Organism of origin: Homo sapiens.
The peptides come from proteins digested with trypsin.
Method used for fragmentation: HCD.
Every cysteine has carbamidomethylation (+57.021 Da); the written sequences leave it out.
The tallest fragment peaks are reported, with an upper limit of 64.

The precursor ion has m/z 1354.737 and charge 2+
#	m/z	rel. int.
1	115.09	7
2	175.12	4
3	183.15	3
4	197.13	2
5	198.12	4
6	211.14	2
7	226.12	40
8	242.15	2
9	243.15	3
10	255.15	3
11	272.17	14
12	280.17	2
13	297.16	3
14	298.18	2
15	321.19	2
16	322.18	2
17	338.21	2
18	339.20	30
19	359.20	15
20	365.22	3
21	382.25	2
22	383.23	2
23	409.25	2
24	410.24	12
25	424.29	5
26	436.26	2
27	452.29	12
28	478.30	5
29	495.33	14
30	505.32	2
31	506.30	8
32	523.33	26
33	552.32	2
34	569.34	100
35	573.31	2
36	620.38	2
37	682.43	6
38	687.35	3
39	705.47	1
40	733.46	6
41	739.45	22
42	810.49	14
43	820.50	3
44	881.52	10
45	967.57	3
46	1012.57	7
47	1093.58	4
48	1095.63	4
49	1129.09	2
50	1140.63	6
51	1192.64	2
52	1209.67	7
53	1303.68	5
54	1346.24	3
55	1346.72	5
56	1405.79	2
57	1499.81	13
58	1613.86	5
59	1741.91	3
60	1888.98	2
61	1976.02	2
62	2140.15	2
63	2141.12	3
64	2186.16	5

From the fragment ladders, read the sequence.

Charge 2+ and m/z 1354.737 put the neutral mass of the precursor at 2707.459 Da.

From a start of water plus a proton (19.018), the y ions read from the C-terminal end:
y1 175.12: +156.10 = R
y2 272.17: +97.05 = P
y3 359.20: +87.03 = S
y5 569.34: +210.14 = a gap that fits L/I + P (order open)
y6 682.43: +113.09 = L/I
y7 739.45: +57.02 = G
y8 810.49: +71.04 = A
y9 881.52: +71.03 = A
y10 1012.57: +131.05 = M
y11 1140.63: +128.06 = Q
y12 1303.68: +163.05 = Y
y14 1499.81: +196.13 = a gap that fits P + V (order open)
y15 1613.86: +114.05 = N
y16 1741.91: +128.05 = Q
y17 1888.98: +147.07 = F
y18 1976.02: +87.04 = S
y20 2186.16: +210.14 = a gap that fits L/I + P (order open)
From: last y ion; to: whole peptide (MH+); difference: 522.31 = an unassigned stretch

The b series is read from the N-terminus and starts from a proton (1.007):
b2 226.12: +225.11 = a gap that fits P + Q (order open)
b3 339.20: +113.08 = L/I
b4 452.29: +113.09 = L/I
b5 523.33: +71.04 = A
b6 620.38: +97.05 = P
b7 733.46: +113.08 = L/I
b8 820.50: +87.04 = S
b9 967.57: +147.07 = F
b10 1095.63: +128.06 = Q
b11 1209.67: +114.04 = N
b13 1405.79: +196.12 = a gap that fits P + V (order open)
b ion 2140.15: +734.36 = an unassigned stretch

Sequence with mass gaps: <gap 225.11>LLAPLSFQN<gap 196.12>YQMAAGL<gap 210.14>SPR. Leu and Ile weigh the same, so both are written L.

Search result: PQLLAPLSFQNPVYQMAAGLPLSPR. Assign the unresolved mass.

PQ accounts for the 225.11 gap (calc. 225.111).
PV accounts for the 196.12 gap (calc. 196.121).
PL accounts for the 210.14 gap (calc. 210.137).
The peptide's calculated mass is 2707.452 Da.

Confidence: very high
Interpreted peaks:
175.12  y(1)
272.17  y(2)
359.20  y(3)
569.34  y(5)
682.43  y(6)
739.45  y(7)
810.49  y(8)
881.52  y(9)
1012.57  y(10)
1140.63  y(11)
1303.68  y(12)
1499.81  y(14)
1613.86  y(15)
1741.91  y(16)
1888.98  y(17)
1976.02  y(18)
2186.16  y(20)
1093.58  y(20)++
226.12  b(2)
339.20  b(3)
452.29  b(4)
523.33  b(5)
620.38  b(6)
733.46  b(7)
820.50  b(8)
967.57  b(9)
1095.63  b(10)
1209.67  b(11)
1405.79  b(13)
2140.15  b(20)
255.15  y(2)-NH3
552.32  y(5)-NH3
321.19  b(3)-H2O
322.18  b(3)-NH3
505.32  b(5)-H2O
506.30  b(5)-NH3
1192.64  b(11)-NH3
198.12  a(2)
424.29  a(4)
495.33  a(5)
705.47  a(7)
1346.24  precursor-NH3++
183.15  PL-CO internal
197.13  PV internal
211.14  PL internal
242.15  QL internal
280.17  PLS-H2O internal
298.18  PLS internal
573.31  PLSFQ internal
687.35  PLSFQN internal